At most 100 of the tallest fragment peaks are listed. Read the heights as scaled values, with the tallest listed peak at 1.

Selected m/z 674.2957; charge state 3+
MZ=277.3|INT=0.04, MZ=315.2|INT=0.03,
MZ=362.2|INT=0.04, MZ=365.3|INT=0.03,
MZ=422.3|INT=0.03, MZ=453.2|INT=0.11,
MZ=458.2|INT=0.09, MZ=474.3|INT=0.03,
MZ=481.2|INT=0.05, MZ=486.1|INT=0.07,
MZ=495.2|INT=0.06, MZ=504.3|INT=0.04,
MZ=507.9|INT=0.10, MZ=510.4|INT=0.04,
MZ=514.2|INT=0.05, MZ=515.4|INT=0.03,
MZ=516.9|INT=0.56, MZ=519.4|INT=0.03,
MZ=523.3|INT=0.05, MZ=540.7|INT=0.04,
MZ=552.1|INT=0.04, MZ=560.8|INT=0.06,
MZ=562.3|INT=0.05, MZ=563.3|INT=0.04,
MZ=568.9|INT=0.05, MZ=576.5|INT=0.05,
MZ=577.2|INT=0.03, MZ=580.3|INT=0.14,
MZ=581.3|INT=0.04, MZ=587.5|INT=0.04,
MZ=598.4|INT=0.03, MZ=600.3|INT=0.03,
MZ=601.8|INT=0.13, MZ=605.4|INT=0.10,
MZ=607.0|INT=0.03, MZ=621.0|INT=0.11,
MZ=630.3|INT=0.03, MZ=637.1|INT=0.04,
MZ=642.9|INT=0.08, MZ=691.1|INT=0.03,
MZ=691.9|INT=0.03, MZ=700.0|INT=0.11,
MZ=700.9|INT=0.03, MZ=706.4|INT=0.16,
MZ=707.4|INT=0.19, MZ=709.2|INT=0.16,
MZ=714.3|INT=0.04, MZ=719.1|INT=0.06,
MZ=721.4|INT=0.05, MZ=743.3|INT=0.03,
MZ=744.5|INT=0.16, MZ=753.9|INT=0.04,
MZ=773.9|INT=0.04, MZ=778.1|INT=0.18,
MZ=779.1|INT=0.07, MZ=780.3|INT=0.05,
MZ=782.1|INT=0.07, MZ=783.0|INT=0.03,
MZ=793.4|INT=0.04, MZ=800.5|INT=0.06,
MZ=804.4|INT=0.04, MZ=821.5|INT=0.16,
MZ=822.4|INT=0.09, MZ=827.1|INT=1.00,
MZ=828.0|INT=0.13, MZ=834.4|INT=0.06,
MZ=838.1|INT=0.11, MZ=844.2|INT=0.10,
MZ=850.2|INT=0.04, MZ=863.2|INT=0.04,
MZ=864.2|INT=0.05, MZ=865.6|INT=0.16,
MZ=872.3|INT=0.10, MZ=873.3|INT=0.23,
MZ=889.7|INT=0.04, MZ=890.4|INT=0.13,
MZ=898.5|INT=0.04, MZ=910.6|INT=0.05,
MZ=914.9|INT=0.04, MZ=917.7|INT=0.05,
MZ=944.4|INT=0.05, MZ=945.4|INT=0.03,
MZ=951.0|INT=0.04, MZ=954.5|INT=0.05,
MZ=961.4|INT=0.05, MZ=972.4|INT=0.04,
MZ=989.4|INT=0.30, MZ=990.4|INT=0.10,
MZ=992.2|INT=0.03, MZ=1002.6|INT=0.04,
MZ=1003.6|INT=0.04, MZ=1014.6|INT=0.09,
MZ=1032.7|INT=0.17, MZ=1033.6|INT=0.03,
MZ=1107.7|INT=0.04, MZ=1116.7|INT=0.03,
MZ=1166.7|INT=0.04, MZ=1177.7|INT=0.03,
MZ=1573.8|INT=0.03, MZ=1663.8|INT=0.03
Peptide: C(pyrocam)GPC(cam)FNNGVPILEGTSC(cam)R
Certainty: likely
Lower-ranked matches: none
Measured neutral mass: 2019.865 Da
Annotated peaks: 422.3 [y3], 523.3 [y4], 580.3 [y5], 1032.7 [y9], 516.9 [y9++], 458.2 [b4], 605.4 [b5], 719.1 [b6], 890.4 [b8], 989.4 [b9], 721.4 [b13++], 800.5 [b15++], 844.2 [b16++], 562.3 [y5-H2O], 804.4 [y7-H2O], 1014.6 [y9-H2O], 507.9 [y9-H2O++], 700.0 [y13-H2O++], 872.3 [b8-H2O], 873.3 [b8-NH3], 709.2 [y13++ or y6], 581.3 [y5 13C], 990.4 [b9 13C], 1033.6 [y9 13C]

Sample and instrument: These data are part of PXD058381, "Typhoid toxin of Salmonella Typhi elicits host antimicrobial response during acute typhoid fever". Origin (species): Homo sapiens. The sample: material: blood plasma, immunodepleted of 14 abundant proteins. Digestion of the proteins employed trypsin. Instrument = LTQ Orbitrap Elite; fragmentation = CID. Fragment m/z values are accurate only to about 0.5.